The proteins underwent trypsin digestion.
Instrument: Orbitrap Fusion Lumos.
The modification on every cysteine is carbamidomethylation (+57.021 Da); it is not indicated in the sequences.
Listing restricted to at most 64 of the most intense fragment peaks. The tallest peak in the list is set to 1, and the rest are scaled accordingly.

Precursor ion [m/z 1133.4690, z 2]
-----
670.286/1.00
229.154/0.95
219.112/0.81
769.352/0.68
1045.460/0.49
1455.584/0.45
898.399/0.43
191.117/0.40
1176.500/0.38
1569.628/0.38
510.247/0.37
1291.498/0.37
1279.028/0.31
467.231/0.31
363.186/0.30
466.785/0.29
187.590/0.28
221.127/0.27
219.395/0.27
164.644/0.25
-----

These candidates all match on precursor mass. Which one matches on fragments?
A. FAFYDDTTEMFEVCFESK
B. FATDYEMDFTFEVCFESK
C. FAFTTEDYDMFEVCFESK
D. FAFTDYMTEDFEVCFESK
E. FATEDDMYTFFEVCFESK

Chosen: C (FAFTTEDYDMFEVCFESK).

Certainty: 99%
Marked peaks:
- 670.286: y5
- 219.112: b2
- 769.352: y6
- 1045.460: y8
- 898.399: y7
- 191.117: a2
- 1176.500: y9
- 1569.628: y12
- 510.247: y4
- 467.231: b4
- 363.186: y3